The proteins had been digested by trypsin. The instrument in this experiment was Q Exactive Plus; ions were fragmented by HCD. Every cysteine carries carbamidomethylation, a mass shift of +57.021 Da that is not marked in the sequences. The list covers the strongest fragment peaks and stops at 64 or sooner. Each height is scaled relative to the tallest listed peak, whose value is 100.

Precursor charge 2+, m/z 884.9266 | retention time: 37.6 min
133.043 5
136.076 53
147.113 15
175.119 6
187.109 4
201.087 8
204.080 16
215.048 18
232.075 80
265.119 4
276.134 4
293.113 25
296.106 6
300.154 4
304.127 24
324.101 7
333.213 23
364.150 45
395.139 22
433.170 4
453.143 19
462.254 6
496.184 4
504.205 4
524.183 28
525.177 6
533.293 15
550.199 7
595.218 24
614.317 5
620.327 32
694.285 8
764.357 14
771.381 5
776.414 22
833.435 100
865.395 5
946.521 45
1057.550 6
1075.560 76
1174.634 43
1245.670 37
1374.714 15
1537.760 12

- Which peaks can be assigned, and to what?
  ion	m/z
y1	147.113
y3	333.213
y4	462.254
y5	533.293
y6	620.327
y8	776.414
y9	833.435
y10	946.521
y11	1075.560
y12	1174.634
y13	1245.670
y14	1374.714
y15	1537.760
b2	232.075
b3	395.139
b4	524.183
b5	595.218
b6	694.285
y11-H2O	1057.550
a2	204.080
a4	496.184
internal VS	187.109
internal EA	201.087
internal YE-CO	265.119
internal YE	293.113
internal CY-CO	296.106
internal EAV	300.154
internal CY	324.101
internal YEA	364.150
internal CYE	453.143
immonium C(cam)	133.043
immonium Y	136.076

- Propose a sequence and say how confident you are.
  ACYEAVELGGVSAESVK 0.99

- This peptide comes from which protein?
  DUF2059 domain-containing protein (CCNA_02944, A0A0H3CB21), residues 133 to 149.

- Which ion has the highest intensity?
  The m/z 833.435 peak is y9, meaning the last 9 residues (GGVSAESVK), charge 1+.

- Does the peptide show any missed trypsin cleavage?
  No missed sites.

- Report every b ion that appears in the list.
  b2, b3, b4, b5 and b6.